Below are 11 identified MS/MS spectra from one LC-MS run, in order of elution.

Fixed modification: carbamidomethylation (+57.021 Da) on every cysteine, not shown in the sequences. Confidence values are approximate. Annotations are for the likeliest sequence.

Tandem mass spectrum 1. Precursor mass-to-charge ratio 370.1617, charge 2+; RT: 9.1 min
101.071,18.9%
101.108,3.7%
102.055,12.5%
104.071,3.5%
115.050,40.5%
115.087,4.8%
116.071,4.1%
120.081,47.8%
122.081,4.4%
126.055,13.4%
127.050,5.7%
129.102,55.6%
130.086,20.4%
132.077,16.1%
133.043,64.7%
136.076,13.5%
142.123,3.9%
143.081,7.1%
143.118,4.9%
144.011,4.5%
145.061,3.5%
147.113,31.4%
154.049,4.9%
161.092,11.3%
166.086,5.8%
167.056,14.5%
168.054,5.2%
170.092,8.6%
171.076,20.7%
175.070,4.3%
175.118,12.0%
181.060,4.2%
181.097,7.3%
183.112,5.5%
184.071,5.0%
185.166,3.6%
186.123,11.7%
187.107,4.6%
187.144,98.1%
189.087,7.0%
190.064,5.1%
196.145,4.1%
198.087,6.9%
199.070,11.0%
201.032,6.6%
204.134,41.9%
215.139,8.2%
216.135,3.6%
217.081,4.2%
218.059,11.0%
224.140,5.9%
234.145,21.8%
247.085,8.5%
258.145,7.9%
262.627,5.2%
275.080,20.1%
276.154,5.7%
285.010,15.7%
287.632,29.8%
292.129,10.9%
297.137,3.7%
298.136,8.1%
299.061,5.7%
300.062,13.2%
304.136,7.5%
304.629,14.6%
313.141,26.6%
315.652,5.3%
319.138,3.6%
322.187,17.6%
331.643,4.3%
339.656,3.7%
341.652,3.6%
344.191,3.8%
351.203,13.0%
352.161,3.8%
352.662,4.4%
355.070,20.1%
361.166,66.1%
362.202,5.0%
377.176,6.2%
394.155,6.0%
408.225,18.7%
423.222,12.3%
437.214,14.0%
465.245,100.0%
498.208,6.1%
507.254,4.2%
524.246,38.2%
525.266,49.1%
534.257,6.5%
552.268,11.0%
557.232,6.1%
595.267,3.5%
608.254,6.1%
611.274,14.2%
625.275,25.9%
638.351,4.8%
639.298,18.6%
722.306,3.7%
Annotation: 101.108 immonium K, 115.050 b(2), 120.081 immonium F, 129.102 y(1)-H2O, 130.086 y(1)-NH3, 133.043 immonium C(cam), 147.113 y(1), 186.123 y(2)-H2O, 187.107 y(2)-NH3, 204.134 y(2), 247.085 a(3), 275.080 b(3), 304.629 y(6)-NH3++, 313.141 y(6)++, 319.138 internal GGFG, 341.652 y(7)++, 351.203 y(3), 408.225 y(4), 465.245 y(5), 608.254 y(6)-NH3, 625.275 y(6)
Ranked matches: {"GGCGGFGK": "99%"}
Calculated mass: 738.3119 Da; Cleavages seen: 7 of 7; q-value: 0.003; Residues the ladder does not order: none

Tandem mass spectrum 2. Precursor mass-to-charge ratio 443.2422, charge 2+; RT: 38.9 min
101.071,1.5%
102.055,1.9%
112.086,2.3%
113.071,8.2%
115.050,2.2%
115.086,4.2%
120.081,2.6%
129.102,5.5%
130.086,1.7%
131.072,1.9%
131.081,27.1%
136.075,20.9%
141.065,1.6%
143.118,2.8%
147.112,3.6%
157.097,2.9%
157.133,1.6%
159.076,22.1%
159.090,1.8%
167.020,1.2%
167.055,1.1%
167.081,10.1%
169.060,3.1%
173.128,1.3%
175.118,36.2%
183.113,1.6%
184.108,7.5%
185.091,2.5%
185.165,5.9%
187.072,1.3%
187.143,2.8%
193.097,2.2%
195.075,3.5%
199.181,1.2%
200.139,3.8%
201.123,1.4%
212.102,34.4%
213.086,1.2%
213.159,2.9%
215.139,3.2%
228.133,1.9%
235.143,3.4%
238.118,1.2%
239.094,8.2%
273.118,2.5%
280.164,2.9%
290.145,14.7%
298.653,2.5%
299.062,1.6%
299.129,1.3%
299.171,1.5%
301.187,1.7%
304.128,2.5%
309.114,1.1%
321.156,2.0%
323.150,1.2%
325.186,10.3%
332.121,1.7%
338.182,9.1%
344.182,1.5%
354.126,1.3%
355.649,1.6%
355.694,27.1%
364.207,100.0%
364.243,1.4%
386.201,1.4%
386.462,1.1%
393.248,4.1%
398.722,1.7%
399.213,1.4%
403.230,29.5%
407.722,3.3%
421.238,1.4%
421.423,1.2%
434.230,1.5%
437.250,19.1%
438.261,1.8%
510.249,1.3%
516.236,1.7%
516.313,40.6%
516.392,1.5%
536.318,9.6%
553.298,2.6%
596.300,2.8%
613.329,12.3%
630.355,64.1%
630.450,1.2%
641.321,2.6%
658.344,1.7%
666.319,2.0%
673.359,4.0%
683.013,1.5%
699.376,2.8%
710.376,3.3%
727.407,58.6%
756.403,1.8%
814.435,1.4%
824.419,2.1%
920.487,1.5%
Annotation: 112.086 immonium R-NH3, 131.081 a(2), 141.065 b(2)-H2O, 157.097 internal SP-CO, 159.076 b(2), 167.081 internal SP-H2O, 175.118 y(1), 184.108 internal PN-CO, 185.091 internal SP, 212.102 internal PN, 228.133 a(3), 238.118 b(3)-H2O, 273.118 y(2)-NH3, 290.145 y(2), 325.186 internal PNL, 355.694 y(6)-NH3++, 364.207 y(6)++, 386.201 y(3)-NH3, 398.722 y(7)-H2O++, 399.213 y(7)-NH3++, 403.230 y(3), 407.722 y(7)++, 516.313 y(4), 553.298 internal PNLLD, 613.329 y(5)-NH3, 630.355 y(5), 710.376 y(6)-NH3, 727.407 y(6), 814.435 y(7)
Ranked matches: {"ASPNLLDR": "99%"}
Calculated mass: 884.4716 Da; Cleavages seen: 7 of 7; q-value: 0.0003; Residues the ladder does not order: none

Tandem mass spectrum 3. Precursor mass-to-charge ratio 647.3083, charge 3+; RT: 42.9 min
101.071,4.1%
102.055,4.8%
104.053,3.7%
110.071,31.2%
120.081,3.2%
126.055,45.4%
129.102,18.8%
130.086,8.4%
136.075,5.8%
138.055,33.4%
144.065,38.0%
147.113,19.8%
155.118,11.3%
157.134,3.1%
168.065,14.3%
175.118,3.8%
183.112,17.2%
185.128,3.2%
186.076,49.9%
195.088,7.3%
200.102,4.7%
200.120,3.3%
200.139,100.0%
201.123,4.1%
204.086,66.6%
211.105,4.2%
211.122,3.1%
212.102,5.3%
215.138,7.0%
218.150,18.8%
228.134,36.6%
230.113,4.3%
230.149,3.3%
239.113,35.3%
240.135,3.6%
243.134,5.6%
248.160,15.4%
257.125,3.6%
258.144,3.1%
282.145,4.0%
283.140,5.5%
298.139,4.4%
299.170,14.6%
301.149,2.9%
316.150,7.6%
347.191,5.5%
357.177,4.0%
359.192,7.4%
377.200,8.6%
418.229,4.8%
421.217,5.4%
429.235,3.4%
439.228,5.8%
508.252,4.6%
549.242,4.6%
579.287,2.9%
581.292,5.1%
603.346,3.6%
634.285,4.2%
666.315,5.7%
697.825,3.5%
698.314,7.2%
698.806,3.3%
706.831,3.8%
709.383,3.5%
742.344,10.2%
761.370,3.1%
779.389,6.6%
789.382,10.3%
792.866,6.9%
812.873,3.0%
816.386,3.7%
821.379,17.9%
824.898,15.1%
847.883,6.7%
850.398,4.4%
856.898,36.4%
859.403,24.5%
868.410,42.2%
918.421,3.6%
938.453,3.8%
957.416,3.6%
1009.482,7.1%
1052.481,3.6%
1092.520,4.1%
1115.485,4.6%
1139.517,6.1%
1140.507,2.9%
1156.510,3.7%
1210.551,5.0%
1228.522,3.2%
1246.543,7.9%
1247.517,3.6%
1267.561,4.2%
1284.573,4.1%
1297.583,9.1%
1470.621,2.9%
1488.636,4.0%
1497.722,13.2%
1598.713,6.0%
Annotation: 101.071 immonium Q, 102.055 immonium E, 104.053 immonium M, 129.102 y(1)-H2O, 130.086 y(1)-NH3, 136.075 immonium Y, 147.113 y(1), 200.139 a(2), 201.123 y(2)-NH3, 211.105 b(2)-NH3, 212.102 internal AGT-H2O, 218.150 y(2), 228.134 b(2), 230.113 internal AGT, 282.145 b(3)-NH3, 283.140 internal TAQ-H2O, 299.170 b(3), 301.149 internal TAQ, 347.191 y(3), 418.229 y(4), 439.228 b(5)-H2O, 581.292 y(5), 634.285 y(11)-NH3++, 697.825 y(12)-H2O++, 698.314 y(12)-NH3++, 706.831 y(12)++, 709.383 y(6), 742.344 y(13)++, 789.382 y(15)-CH4SO++, 792.866 y(14)++, 812.873 y(15)-NH3++, 821.379 y(15)++, 824.898 y(16)-CH4SO++, 847.883 y(16)-H2O++, 856.898 y(16)++, 938.453 y(8), 1009.482 y(9), 1267.561 y(11)-NH3, 1284.573 y(11)
Ranked matches: {"NLAGTAQQM[+15.9949]ANDKYAEAK": "99%"}
Calculated mass: 1938.9105 Da; Cleavages seen: 14 of 17; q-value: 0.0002; Protein's organism: Marchantia polymorpha; Residues the ladder does not order: N1-L2, Q8-M9, N11-D12

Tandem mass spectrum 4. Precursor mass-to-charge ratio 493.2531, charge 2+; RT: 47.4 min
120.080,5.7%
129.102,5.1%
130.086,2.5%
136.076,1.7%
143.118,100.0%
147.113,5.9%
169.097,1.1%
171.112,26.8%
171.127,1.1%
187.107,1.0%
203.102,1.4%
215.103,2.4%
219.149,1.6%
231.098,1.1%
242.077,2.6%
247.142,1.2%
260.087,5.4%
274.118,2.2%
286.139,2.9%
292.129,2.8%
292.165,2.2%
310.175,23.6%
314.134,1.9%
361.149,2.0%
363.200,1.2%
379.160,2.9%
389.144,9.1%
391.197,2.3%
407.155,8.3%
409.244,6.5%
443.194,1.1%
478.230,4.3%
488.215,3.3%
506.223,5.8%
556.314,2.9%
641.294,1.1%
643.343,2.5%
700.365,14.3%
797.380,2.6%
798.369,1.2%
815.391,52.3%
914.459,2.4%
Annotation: 120.080 immonium F, 129.102 y(1)-H2O, 130.086 y(1)-NH3, 136.076 immonium Y, 143.118 a(2), 147.113 y(1), 171.112 b(2), 187.107 internal VD-CO, 215.103 internal VD, 219.149 internal FV-CO, 242.077 internal DGS-H2O, 247.142 internal FV, 260.087 internal DGS, 274.118 internal GSF-H2O, 286.139 b(3), 292.129 internal GSF, 292.165 y(2)-H2O, 310.175 y(2), 391.197 internal GSFV, 407.155 internal DGSF, 409.244 y(3), 556.314 y(4), 643.343 y(5), 700.365 y(6), 797.380 y(7)-H2O, 798.369 y(7)-NH3, 815.391 y(7), 914.459 y(8)
Ranked matches: {"AVDGSFVYK": "99%"}
Calculated mass: 984.4916 Da; Cleavages seen: 8 of 8; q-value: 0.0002; Protein's organism: Marchantia polymorpha; Residues the ladder does not order: none

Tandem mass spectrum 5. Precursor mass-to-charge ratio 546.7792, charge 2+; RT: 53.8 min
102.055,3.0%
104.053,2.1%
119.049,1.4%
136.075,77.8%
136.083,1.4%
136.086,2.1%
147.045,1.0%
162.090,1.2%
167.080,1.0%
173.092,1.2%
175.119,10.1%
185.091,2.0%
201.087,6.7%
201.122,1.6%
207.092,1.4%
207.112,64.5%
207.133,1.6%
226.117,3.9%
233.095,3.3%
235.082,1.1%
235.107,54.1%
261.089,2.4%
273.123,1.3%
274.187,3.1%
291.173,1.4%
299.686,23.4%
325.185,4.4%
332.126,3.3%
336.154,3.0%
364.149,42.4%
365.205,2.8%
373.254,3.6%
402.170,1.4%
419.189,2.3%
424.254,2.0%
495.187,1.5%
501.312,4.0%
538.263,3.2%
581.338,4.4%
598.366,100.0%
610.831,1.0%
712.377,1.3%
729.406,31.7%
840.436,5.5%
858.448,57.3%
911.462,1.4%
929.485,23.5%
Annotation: 102.055 immonium E, 104.053 immonium M, 136.075 immonium Y, 173.092 internal AE-CO, 175.119 y(1), 201.087 internal AE, 207.112 a(2), 226.117 internal PQ, 233.095 internal EM-CO, 235.107 b(2), 261.089 internal EM, 274.187 y(2), 291.173 y(5)-NH3++, 299.686 y(5)++, 325.185 internal PQV, 332.126 internal AEM, 336.154 a(3), 364.149 b(3), 365.205 y(6)++, 373.254 y(3), 424.254 internal PQVV, 495.187 b(4), 501.312 y(4), 538.263 parent-NH3++, 581.338 y(5)-NH3, 598.366 y(5), 712.377 y(6)-NH3, 729.406 y(6), 840.436 y(7)-H2O, 858.448 y(7), 929.485 y(8)
Ranked matches: {"YAEMPQVVR": "99%"}
Calculated mass: 1091.5434 Da; Cleavages seen: 8 of 8; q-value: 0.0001; Protein's organism: Marchantia polymorpha; Residues the ladder does not order: none

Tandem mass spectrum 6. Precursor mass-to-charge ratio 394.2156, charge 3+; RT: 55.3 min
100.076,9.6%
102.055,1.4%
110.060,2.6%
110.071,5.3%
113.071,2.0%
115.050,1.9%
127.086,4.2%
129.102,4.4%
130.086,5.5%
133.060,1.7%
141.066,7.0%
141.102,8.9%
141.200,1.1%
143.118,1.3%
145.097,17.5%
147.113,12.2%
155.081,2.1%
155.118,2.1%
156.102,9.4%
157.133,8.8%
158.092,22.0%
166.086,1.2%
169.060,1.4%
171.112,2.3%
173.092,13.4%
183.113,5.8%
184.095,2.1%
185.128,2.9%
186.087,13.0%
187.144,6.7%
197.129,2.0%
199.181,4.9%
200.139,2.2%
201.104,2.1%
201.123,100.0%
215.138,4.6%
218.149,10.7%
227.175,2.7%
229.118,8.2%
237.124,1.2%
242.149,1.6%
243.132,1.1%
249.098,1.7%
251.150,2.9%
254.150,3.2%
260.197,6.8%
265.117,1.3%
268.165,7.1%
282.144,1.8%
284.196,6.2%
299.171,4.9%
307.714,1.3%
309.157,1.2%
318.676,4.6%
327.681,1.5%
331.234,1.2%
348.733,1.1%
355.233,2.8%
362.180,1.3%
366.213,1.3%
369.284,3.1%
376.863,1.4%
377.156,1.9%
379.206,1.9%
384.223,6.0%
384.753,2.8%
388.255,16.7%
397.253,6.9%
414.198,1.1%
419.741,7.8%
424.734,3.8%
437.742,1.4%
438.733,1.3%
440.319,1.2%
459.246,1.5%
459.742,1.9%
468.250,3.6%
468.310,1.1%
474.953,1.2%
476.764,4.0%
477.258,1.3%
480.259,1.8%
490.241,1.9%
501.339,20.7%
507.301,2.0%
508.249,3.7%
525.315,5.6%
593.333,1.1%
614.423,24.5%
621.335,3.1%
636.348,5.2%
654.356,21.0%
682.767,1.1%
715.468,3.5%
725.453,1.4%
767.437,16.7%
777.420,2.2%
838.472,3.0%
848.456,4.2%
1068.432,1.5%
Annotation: 102.055 immonium E, 110.071 immonium H, 129.102 y(1)-H2O, 130.086 y(1)-NH3, 147.113 y(1), 201.123 a(2), 229.118 b(2), 260.197 y(2), 299.171 internal INA, 318.676 y(5)-H2O++, 327.681 y(5)++, 379.206 internal QHI, 384.223 y(6)++, 397.253 y(3), 414.198 b(4), 419.741 y(7)++, 468.250 y(8)-NH3++, 476.764 y(8)++, 507.301 y(4)-H2O, 508.249 internal LEQH, 525.315 y(4), 636.348 y(5)-H2O, 654.356 y(5), 767.437 y(6), 838.472 y(7)
Ranked matches: {"DINALEQHIK": "99%"}
Calculated mass: 1179.6248 Da; Cleavages seen: 8 of 9; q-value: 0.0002; Residues the ladder does not order: D1-I2

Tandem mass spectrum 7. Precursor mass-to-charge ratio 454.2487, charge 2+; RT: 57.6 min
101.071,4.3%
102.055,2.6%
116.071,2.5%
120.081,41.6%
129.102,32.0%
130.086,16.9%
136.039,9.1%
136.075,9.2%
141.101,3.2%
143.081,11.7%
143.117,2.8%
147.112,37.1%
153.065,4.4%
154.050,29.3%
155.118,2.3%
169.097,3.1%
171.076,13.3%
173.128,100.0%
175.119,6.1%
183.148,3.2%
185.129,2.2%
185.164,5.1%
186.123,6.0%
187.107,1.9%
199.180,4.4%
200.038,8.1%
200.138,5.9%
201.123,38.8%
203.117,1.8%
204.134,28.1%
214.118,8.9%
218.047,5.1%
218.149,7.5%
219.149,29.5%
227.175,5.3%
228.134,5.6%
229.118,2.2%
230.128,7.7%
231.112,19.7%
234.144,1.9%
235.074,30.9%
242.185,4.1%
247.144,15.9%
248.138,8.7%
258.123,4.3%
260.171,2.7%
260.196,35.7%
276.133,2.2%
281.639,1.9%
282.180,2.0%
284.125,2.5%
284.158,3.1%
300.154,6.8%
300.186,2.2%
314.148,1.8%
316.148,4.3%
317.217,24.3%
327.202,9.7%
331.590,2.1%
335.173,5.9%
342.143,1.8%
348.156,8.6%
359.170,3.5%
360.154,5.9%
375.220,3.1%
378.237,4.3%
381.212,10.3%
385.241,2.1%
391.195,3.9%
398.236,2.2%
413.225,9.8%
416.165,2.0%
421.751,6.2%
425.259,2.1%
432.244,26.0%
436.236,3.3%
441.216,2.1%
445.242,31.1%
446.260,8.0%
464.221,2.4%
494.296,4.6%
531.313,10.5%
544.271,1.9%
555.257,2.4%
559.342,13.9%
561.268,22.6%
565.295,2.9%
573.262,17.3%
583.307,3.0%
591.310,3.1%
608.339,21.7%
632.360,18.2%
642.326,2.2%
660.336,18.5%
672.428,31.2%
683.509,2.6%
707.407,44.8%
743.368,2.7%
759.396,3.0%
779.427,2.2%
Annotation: 101.071 a(1), 120.081 immonium F, 129.102 y(1)-H2O, 130.086 y(1)-NH3, 147.112 y(1), 186.123 y(2)-H2O, 187.107 y(2)-NH3, 204.134 y(2), 248.138 a(2), 258.123 b(2)-H2O, 276.133 b(2), 316.148 internal TVD, 317.217 y(3), 359.170 b(3)-H2O, 360.154 b(3)-NH3, 381.212 y(7)-H2O++, 432.244 y(4), 445.242 parent-H2O++, 531.313 y(5), 573.262 b(5)-H2O, 632.360 y(6), 743.368 b(7)-H2O, 779.427 y(7)
Ranked matches: {"QFTVDLGK": "99%"}
Calculated mass: 906.4811 Da; Cleavages seen: 7 of 7; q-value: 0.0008; Residues the ladder does not order: none

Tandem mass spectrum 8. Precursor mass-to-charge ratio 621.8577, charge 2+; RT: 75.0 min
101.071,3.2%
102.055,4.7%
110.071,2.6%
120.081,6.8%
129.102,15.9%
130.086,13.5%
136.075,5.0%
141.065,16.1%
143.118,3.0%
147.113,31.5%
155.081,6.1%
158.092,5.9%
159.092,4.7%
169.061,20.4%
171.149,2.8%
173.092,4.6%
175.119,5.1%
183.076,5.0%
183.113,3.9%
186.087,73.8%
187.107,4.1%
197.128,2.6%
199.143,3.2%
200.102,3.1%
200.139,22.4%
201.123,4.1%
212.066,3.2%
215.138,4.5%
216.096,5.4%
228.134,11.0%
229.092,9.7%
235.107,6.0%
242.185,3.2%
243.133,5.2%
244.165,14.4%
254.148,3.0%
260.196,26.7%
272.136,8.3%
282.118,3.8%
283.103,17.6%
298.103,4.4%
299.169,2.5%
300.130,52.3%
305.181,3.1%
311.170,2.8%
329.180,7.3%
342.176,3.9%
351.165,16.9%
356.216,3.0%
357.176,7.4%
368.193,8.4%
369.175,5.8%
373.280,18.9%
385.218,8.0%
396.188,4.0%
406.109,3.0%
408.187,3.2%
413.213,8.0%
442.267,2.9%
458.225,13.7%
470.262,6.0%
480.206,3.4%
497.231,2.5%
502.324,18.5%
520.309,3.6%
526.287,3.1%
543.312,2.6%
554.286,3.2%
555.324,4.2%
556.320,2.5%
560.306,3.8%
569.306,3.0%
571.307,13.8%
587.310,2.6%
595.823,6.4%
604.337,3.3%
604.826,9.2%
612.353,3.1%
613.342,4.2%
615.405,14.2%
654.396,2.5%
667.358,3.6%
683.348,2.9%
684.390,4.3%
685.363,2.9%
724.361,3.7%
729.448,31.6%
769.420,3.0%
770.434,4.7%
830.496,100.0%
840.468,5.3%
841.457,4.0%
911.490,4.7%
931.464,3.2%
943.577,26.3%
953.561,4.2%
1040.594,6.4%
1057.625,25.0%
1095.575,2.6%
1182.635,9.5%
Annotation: 102.055 immonium E, 129.102 y(1)-H2O, 130.086 y(1)-NH3, 147.113 y(1), 158.092 a(2), 169.061 b(2)-NH3, 186.087 b(2), 197.128 internal LT-H2O, 200.139 internal NL-CO, 215.138 internal LT, 216.096 internal TN, 228.134 internal NL, 229.092 internal NN, 242.185 y(2)-H2O, 243.133 internal IE, 260.196 y(2), 272.136 a(3), 282.118 b(3)-H2O, 283.103 b(3)-NH3, 300.130 b(3), 311.170 internal NLT-H2O, 329.180 internal NLT, 342.176 internal NNL, 356.216 internal IEI, 357.176 internal NIE, 373.280 y(3), 385.218 a(4), 396.188 b(4)-NH3, 413.213 b(4), 442.267 internal LTNI, 458.225 internal TNIE, 470.262 internal NIEI, 497.231 b(5)-NH3, 502.324 y(4), 520.309 y(9)-H2O++, 613.342 parent-NH3++, 615.405 y(5), 724.361 b(7)-NH3, 729.448 y(6), 830.496 y(7), 943.577 y(8), 1040.594 y(9)-NH3, 1057.625 y(9)
Ranked matches: {"ANNLTNIEILK": "99%"}
Calculated mass: 1241.6980 Da; Cleavages seen: 9 of 10; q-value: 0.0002; Residues the ladder does not order: A1-N2
Probable second peptide in the scan: EADVQM[+15.9949]M[+15.9949]LAADVHLGTK, 3+, precursor 620.97. Ions: 305.181 y(3), 555.324 y(5), 654.396 y(6), 769.420 y(7), 911.490 y(9)

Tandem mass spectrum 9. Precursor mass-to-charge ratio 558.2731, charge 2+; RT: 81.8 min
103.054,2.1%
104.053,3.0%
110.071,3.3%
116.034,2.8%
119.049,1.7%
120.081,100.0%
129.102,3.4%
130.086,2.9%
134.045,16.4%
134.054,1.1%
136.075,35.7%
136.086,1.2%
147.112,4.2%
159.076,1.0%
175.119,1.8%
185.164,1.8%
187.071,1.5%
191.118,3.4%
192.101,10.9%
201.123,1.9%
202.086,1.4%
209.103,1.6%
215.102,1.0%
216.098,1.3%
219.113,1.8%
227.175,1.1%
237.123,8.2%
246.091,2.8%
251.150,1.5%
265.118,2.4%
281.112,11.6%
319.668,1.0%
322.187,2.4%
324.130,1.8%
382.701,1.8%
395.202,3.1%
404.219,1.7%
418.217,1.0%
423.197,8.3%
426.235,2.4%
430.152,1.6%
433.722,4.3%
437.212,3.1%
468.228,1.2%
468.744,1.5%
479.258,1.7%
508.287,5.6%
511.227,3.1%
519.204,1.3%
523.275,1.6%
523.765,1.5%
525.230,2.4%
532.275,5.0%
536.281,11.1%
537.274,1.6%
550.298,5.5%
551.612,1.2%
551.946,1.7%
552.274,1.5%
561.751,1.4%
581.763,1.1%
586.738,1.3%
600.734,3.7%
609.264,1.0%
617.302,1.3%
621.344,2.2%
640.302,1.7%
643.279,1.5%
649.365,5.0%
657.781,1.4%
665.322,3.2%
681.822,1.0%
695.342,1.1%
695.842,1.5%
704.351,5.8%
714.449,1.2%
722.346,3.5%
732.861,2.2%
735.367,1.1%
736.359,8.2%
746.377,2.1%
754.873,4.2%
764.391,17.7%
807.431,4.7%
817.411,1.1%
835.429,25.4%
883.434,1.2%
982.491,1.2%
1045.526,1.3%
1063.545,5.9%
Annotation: 110.071 immonium H, 116.034 y(1)-H2O, 120.081 immonium F, 134.045 y(1), 159.076 internal DA-CO, 187.071 internal DA, 191.118 internal AF-CO, 209.103 internal AH, 215.102 b(2), 219.113 internal AF, 227.175 internal LL, 251.150 internal HL, 281.112 y(2), 322.187 internal AHL, 324.130 internal DAH, 382.701 b(7)++, 395.202 a(4), 418.217 b(8)++, 423.197 b(4), 437.212 internal DAHL, 479.258 internal HLLD, 508.287 a(5), 536.281 b(5), 649.365 b(6), 746.377 b(7)-H2O, 764.391 b(7), 807.431 a(8), 817.411 b(8)-H2O, 835.429 b(8), 883.434 y(8)-H2O, 982.491 b(9)
Ranked matches: {"VDAHLLDAFD": "99%"}
Calculated mass: 1114.5295 Da; Cleavages seen: 7 of 9; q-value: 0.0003; Residues the ladder does not order: V1-D2, A3-H4

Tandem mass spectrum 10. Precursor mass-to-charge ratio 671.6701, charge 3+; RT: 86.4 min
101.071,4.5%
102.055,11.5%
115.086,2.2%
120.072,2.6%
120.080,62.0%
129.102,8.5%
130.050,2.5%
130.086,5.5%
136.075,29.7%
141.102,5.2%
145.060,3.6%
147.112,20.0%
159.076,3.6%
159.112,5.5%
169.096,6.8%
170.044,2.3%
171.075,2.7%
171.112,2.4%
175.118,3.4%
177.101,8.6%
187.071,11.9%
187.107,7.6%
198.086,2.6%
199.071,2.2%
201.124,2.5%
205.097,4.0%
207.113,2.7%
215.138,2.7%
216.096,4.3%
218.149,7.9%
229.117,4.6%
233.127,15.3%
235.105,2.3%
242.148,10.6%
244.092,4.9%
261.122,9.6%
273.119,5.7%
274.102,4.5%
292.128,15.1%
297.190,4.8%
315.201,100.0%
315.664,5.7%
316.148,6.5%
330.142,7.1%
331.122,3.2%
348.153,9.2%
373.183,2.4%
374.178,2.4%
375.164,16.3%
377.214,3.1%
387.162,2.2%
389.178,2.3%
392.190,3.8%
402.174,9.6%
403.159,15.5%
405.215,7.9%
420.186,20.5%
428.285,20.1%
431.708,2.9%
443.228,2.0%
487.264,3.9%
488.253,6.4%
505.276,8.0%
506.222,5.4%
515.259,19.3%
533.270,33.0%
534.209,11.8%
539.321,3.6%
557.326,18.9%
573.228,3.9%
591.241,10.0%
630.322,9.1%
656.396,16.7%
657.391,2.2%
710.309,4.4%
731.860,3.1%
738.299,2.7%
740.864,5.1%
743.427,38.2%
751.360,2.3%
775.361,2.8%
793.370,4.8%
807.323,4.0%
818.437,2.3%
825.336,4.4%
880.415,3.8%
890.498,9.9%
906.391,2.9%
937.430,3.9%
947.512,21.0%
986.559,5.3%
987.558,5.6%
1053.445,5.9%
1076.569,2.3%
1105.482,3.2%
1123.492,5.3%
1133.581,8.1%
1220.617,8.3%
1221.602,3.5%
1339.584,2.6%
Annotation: 101.071 a(1), 102.055 immonium E, 120.080 immonium F, 129.102 y(1)-H2O, 130.086 y(1)-NH3, 136.075 immonium Y, 141.102 internal PA-CO, 145.060 internal SG, 147.112 y(1), 159.076 internal GE-CO, 159.112 internal SV-CO, 169.096 internal PA, 177.101 internal GF-CO, 187.071 internal GE, 187.107 internal SV, 198.086 b(2)-H2O, 199.071 b(2)-NH3, 201.124 y(2)-NH3, 205.097 internal GF, 207.113 internal FS-CO, 216.096 b(2), 218.149 y(2), 229.117 internal VE, 233.127 internal PY-CO, 235.105 internal FS, 244.092 internal GEG, 261.122 internal PY, 273.119 b(3), 274.102 internal SGE, 292.128 internal SGF, 297.190 y(3)-H2O, 315.201 y(3), 316.148 internal SVE, 330.142 internal PYS-H2O, 331.122 internal SGEG, 348.153 internal PYS, 392.190 a(4), 402.174 b(4)-H2O, 403.159 b(4)-NH3, 420.186 b(4), 428.285 y(4), 505.276 a(5), 515.259 b(5)-H2O, 533.270 b(5), 539.321 y(5)-H2O, 557.326 y(5), 591.241 internal PYSGEG, 630.322 b(6), 656.396 y(6), 731.860 y(14)-H2O++, 740.864 y(14)++, 743.427 y(7), 880.415 b(8), 890.498 y(8), 937.430 b(9), 947.512 y(9), 1105.482 b(11)-H2O, 1123.492 b(11), 1133.581 y(11), 1220.617 y(12), 1339.584 b(13)-H2O
Ranked matches: {"QSGFIPYSGEGFSVEIPAK": "99%"}
Calculated mass: 2011.9891 Da; Cleavages seen: 17 of 18; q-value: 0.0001; Protein's organism: Marchantia polymorpha; Residues the ladder does not order: Q1-S2

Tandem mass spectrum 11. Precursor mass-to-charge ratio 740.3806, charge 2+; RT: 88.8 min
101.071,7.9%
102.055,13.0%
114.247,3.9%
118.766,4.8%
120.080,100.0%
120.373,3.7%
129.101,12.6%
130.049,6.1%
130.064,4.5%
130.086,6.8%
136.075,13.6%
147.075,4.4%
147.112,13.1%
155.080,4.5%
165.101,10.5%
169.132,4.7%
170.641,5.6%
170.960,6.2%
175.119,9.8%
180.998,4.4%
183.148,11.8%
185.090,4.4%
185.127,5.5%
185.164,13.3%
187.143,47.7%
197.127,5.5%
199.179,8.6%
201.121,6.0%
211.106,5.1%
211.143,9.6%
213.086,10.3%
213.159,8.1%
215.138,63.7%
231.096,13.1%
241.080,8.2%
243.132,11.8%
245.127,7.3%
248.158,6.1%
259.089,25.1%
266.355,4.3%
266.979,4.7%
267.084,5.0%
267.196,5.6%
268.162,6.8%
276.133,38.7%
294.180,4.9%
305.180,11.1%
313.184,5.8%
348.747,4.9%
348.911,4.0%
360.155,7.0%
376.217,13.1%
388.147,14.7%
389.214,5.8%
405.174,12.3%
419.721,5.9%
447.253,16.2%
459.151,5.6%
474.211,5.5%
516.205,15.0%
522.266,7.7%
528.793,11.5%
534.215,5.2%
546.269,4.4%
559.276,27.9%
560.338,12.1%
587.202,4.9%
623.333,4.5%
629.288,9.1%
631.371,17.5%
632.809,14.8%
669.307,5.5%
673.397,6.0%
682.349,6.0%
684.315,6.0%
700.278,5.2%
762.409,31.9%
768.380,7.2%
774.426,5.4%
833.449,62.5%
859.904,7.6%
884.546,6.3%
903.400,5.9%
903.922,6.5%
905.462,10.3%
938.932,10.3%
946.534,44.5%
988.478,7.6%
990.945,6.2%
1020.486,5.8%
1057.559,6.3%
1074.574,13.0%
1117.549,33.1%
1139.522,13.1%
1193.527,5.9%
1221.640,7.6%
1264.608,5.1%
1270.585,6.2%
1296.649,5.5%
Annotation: 101.071 immonium Q, 102.055 a(1), 120.080 immonium F, 129.101 y(1)-H2O, 130.086 y(1)-NH3, 147.112 y(1), 231.096 a(2), 241.080 b(2)-H2O, 248.158 y(2), 259.089 b(2), 313.184 internal QLA, 376.217 y(4), 388.147 b(3)-H2O, 389.214 internal FQL, 405.174 internal EFQ, 447.253 y(5), 516.205 b(4)-H2O, 528.793 y(11)-H2O++, 534.215 b(4), 560.338 y(6), 629.288 b(5)-H2O, 631.371 y(7), 762.409 y(8), 833.449 y(9), 946.534 y(10), 1057.559 y(11)-NH3
Ranked matches: {"EEFQLAMALAGATK": "99%"}
Calculated mass: 1478.7439 Da; Cleavages seen: 10 of 13; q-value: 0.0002; Residues the ladder does not order: F3-Q4, G11-A12

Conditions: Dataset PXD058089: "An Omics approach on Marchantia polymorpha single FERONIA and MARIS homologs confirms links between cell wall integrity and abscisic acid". The analysed material came from Marchantia polymorpha. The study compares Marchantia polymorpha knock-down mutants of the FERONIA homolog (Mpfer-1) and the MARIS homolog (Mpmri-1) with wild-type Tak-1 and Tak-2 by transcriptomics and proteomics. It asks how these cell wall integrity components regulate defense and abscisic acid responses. The proteins had been digested by trypsin. Mass spectrometer Q Exactive Plus, fragmentation HCD.